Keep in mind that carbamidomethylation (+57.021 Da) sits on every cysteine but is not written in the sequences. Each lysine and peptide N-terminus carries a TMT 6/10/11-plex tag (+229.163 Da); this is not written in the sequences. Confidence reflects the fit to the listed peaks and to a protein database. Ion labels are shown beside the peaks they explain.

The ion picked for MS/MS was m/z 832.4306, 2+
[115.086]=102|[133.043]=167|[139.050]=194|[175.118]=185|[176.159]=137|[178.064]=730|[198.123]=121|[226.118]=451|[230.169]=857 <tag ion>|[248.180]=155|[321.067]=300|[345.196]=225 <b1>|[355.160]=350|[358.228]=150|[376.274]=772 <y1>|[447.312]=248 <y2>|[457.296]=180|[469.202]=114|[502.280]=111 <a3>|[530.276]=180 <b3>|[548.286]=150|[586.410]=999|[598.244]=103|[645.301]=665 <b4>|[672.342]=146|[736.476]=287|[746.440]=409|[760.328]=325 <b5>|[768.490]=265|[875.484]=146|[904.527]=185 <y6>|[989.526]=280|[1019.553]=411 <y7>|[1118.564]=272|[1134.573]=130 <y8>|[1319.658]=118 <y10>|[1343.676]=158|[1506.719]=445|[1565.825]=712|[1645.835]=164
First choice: DGQDDINTEAK
Confidence in the match: confident
Alternatives: -
Formula: C63[13C]8H116N16[15N]2O27
Calculated mass: 1662.8466 Da
Precursor error: +0.0 ppm
Share of listed intensity explained: 35%
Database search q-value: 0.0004
Protein: 14-3-3 domain-containing protein (NEMVEDRAFT_v1g165473, A7S252)
Protein positions: 114-124
Species: Nematostella vectensis

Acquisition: Taxon: Nematostella vectensis. Sample conditions: material: decellularized mesoglea (extracellular matrix). Proteins were cut into peptides with trypsin. Instrument of acquisition: Q Exactive.